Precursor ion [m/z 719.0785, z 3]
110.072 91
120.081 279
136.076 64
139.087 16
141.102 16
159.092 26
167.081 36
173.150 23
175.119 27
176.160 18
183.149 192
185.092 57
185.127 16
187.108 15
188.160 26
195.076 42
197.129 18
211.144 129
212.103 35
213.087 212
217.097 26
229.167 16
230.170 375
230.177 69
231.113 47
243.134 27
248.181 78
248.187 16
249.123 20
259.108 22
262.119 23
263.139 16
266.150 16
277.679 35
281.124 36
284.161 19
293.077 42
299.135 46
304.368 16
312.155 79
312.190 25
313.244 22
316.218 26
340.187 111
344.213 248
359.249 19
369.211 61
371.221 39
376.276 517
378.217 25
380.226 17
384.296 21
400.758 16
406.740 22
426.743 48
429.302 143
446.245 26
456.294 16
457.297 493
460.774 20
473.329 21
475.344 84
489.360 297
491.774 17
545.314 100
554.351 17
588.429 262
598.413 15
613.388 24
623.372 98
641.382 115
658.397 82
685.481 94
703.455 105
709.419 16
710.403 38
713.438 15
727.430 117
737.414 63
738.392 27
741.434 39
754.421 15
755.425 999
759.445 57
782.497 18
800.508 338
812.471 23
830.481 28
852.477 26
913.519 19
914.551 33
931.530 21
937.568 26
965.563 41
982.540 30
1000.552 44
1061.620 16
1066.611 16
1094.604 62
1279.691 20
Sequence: [TMT6plex]-NLPSNPLEFNPDVLK[TMT6plex]
Confidence in the match: 99%
Modifications: a TMT 6/10/11-plex tag on the N-terminus and a TMT 6/10/11-plex tag on K15
Calculated mass: 2154.2090 Da
Precursor mass error: +2.1 ppm
Protein's organism: Homo sapiens
Order taken from the database: none
Identified fragments:
120.081 → F immonium
167.081 → int(PS-H2O)
183.149 → int(LP-CO)
185.092 → int(PS)
211.144 → int(LP)
212.103 → int(NP)
213.087 → int(PD)
230.170 → intact tag
243.134 → int(LE)
262.119 → int(FN)
281.124 → int(PSN-H2O)
299.135 → int(PSN)
312.155 → int(PDV)
316.218 → a1
340.187 → int(PLE)
344.213 → b1
359.249 → y1-NH3
376.276 → y1
400.758 → y5^2
429.302 → a2
457.297 → b2
489.360 → y2
554.351 → b3
588.429 → y3
613.388 → a4
623.372 → b4-H2O
641.382 → b4
703.455 → y4
727.430 → a5
737.414 → b5-H2O
738.392 → b5-NH3
755.425 → b5
782.497 → y5-H2O
800.508 → y5
852.477 → b6
914.551 → y6
937.568 → a7
965.563 → b7
1061.620 → y7
1066.611 → a8
1094.604 → b8
Looks chimeric with: [TMT6plex]-ESVLTATSILNNPIVK[TMT6plex] (3+, m/z 719.77): b2 446.245, y2 475.344, b3 545.314, b4 658.397, y4 685.481, b5 759.445, b6 830.481, b7 931.530

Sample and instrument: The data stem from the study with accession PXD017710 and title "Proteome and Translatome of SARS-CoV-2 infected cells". Material from Homo sapiens was analysed. Proteins were subjected to digestion with trypsin. Data were collected with HCD fragmentation on Q Exactive HF.